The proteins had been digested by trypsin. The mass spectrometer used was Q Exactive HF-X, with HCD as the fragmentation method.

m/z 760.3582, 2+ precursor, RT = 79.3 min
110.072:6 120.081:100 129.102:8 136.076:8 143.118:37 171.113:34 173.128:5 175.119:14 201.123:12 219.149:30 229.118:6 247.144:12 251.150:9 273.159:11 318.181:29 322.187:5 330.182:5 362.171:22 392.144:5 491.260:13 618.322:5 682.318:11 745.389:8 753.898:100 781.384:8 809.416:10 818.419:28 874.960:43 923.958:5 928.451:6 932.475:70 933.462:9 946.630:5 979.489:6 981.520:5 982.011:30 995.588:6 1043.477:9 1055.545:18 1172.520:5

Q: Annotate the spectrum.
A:
y1: 175.119
y6: 682.318
y7: 781.384
y8: 928.451
y9: 1043.477
y10: 1172.520
b2: 201.123
y6-CH4SO: 618.322
b3-H2O: 330.182
a2: 173.128
int(DFV): 362.171
int(FED): 392.144
imm F: 120.081

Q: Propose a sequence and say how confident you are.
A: LSFEDFVTM[Oxidation]TASR, firm